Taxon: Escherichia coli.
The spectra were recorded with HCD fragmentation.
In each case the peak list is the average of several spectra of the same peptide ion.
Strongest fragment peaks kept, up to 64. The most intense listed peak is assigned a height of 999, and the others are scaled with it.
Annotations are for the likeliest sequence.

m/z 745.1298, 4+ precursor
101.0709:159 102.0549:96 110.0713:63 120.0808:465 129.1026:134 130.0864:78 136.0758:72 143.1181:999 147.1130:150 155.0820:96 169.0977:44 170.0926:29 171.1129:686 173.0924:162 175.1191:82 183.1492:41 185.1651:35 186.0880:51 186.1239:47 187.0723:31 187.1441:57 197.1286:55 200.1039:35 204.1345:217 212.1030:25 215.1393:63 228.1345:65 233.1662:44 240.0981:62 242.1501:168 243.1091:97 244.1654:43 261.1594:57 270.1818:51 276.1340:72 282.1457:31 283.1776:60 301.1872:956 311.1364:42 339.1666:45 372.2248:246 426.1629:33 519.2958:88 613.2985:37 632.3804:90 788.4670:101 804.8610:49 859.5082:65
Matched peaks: y1 = 147.1130; y2 = 204.1345; y3 = 301.1872; y4 = 372.2248; y5 = 519.2958; y6 = 632.3804; y8 = 788.4670; y9 = 859.5082; b2 = 171.1129; b3 = 242.1501; b7 = 613.2985; y1-H2O = 129.1026; y1-NH3 = 130.0864; y2-H2O = 186.1239; y3-H2O = 283.1776; a2 = 143.1181; PG internal = 155.0820; AP internal = 169.0977; AT internal = 173.0924; AN internal = 186.0880; EG internal = 187.0723; TI-CO internal = 187.1441; TI-H2O internal = 197.1286; QA internal = 200.1039; TI internal = 215.1393; AGV internal = 228.1345; LF-CO internal = 233.1662; GAN internal = 243.1091; LF internal = 261.1594; GVL internal = 270.1818; FQ internal = 276.1340; immonium Q = 101.0709; immonium E = 102.0549; immonium F = 120.0808
Best candidate: AVAEGANM(+15.99)PTTIEATELFQQAGVLFAPGK, 90%
Chemical formula: C132H209N33O43S | Monoisotopic mass: 2976.4903 Da | Backbone bonds with an ion: 11 of 28